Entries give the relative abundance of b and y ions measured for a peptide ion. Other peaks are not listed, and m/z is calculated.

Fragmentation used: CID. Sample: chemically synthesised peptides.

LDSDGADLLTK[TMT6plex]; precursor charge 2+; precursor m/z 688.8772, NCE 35
229.118 20 b2
316.150 20 b3
376.276 559 y1
431.177 60 b4
445.281 60 y6(2+)
473.792 40 y7(2+)
477.323 999 y2
488.199 50 b5
531.306 50 y8(2+)
559.236 160 b6
574.822 120 y9(2+)
590.407 669 y3
632.335 70 y10(2+)
674.263 370 b7
703.492 230 y4
787.347 320 b8
818.518 300 y5
889.556 60 y6
900.431 400 b9
946.577 140 y7
1001.479 160 b10
1061.604 20 y8
1148.636 20 y9

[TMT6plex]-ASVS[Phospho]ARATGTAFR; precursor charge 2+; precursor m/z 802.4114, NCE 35
301.207 100 b1
322.187 20 y2
388.239 170 b2
393.224 80 y3
440.243 10 y8(2+)
441.226 20 b6(2+)
475.762 10 y9(2+)
476.744 70 b7(2+)
487.308 140 b3
494.272 40 y4
551.294 190 y5
606.303 20 b10(2+)
608.795 100 y11(2+)
641.821 20 b11(2+)
652.341 180 y6
654.306 40 b4
715.356 80 b12(2+)
723.378 999 y7
725.343 120 b5
879.480 100 y8
881.444 110 b6
950.517 390 y9
952.481 60 b7
1053.529 30 b8
1110.551 20 b9
1117.515 150 y10
1216.583 100 y11
1282.635 20 b11
1303.615 80 y12
1429.704 100 b12

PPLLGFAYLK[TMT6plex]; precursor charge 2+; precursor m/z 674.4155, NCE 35
308.197 170 b3
376.276 999 y1
421.281 260 b4
478.302 70 b5
489.360 609 y2
520.821 30 y7(2+)
577.363 50 y8(2+)
625.371 440 b6
652.423 849 y3
696.408 170 b7
723.460 599 y4
859.471 230 b8
870.529 300 y5
927.550 719 y6
972.555 150 b9
1040.634 250 y7
1153.718 80 y8
1250.771 40 y9

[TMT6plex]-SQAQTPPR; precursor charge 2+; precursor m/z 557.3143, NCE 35
175.119 67 y1
272.172 17 y2
317.202 133 b1
335.188 33 y6(2+)
369.224 316 y3
399.217 17 y7(2+)
445.261 183 b2
470.272 150 y4
516.298 350 b3
598.331 83 y5
644.357 450 b4
669.368 183 y6
745.404 999 b5
797.426 233 y7
842.457 33 b6
939.510 67 b7

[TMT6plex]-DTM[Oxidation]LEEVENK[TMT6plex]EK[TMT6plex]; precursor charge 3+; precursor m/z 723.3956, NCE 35
376.276 500 y1
488.813 999 y4(2+)
602.869 500 y6(2+)
667.390 999 y7(2+)

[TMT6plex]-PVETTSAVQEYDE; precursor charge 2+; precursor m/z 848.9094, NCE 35
263.087 24 y2
426.291 190 b2
555.334 262 b3
656.382 83 b4
683.252 547 y5
757.429 274 b5
782.320 238 y6
915.498 333 b7
940.389 95 y8
1014.567 999 b8
1041.437 48 y9
1142.625 333 b9
1271.668 274 b10
1434.731 48 b11

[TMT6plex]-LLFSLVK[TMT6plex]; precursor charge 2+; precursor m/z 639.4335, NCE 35
343.254 669 b1
376.276 549 y1
456.338 659 b2
475.344 440 y2
588.428 280 y3
603.407 539 b3
675.460 709 y4
690.439 310 b4
803.523 320 b5
822.529 999 y5
902.591 370 b6
935.613 859 y6

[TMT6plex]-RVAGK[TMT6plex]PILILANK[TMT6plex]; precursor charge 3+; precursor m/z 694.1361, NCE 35
376.276 230 y1
386.271 90 b1
394.266 20 y5(2+)
485.340 130 b2
490.319 220 y2
507.350 10 y7(2+)
534.358 30 b6(2+)
556.377 50 b3
561.356 400 y3
590.900 350 b7(2+)
613.398 130 b4
647.442 999 b8(2+)
674.440 609 y4
703.984 669 b9(2+)
734.505 30 y9(2+)
760.526 330 b10(2+)
763.016 20 y10(2+)
787.524 290 y5
796.045 310 b11(2+)
798.534 70 y11(2+)
848.068 210 y12(2+)
853.066 260 b12(2+)
900.608 100 y6
970.656 30 b5
1013.692 10 y7
1110.745 100 y8
1293.877 10 b8

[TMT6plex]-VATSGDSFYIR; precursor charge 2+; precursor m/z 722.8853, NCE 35
329.239 180 b1
400.276 120 b2
451.266 10 y3
501.323 70 b3
588.355 40 b4
598.335 20 y4
645.377 30 b5
685.367 999 y5
760.404 829 b6
800.394 10 y6
847.436 60 b7
857.415 40 y7
944.447 100 y8
994.504 130 b8
1045.495 140 y9
1116.532 320 y10
1157.568 160 b9
1270.652 70 b10

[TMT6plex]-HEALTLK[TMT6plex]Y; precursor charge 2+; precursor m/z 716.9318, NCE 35
367.229 210 b1
469.300 10 y6(2+)
496.272 270 b2
533.821 10 y7(2+)
539.339 220 y2
567.309 200 b3
626.395 999 b7(2+)
652.423 160 y3
680.393 220 b4
753.471 260 y4
781.441 90 b5
866.555 210 y5
894.525 80 b6
937.592 420 y6
1066.635 320 y7